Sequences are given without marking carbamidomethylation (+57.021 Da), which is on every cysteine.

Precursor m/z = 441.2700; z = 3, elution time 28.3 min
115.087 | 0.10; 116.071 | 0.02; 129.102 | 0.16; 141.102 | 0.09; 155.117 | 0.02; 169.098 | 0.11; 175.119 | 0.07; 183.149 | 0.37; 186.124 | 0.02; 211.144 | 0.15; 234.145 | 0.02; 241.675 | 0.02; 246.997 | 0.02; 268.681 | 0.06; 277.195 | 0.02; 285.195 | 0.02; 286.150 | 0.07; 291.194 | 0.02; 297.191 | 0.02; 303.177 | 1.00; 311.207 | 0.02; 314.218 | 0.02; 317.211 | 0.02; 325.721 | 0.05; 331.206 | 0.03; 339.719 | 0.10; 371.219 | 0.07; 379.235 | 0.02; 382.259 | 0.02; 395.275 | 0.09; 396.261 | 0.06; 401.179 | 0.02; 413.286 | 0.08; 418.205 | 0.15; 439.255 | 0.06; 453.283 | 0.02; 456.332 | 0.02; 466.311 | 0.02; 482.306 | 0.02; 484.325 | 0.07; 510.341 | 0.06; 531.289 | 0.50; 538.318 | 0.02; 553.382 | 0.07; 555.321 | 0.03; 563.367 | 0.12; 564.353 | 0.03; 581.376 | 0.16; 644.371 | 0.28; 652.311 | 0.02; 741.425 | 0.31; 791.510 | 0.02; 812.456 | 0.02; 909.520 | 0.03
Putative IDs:
1) KGKVPAPIIDQR: confident
Modified residues: none | Molecular formula: C59H104N18O16 | Calculated monoisotopic mass: 1320.7878 Da
Fragment annotation: 175.119 y1, 303.177 y2, 418.205 y3, 531.289 y4, 644.371 y5, 741.425 y6, 371.219 y6²⁺, 812.456 y7, 909.520 y8, 186.124 b2, 314.218 b3, 413.286 b4, 510.341 b5, 581.376 b6, 291.194 b6²⁺, 339.719 b7²⁺, 791.510 b8, 396.261 b8²⁺, 286.150 y2-NH3, 401.179 y3-NH3, 169.098 b2-NH3, 297.191 b3-NH3, 395.275 b4-H2O, 563.367 b6-H2O, 564.353 b6-NH3, 331.206 b7-NH3²⁺, 553.382 a6, 183.149 int(PI-CO), 211.144 int(PI), 379.235 int(PAPI), 439.255 int(PIID)

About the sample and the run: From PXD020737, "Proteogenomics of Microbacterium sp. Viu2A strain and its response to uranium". Biological source: Microbacterium sp. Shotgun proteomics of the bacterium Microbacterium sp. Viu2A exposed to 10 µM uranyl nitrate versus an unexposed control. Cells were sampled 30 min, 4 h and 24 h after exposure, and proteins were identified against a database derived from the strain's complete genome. Sample details: strain: Viu2A. Protease: trypsin. MS instrument: Q Exactive HF.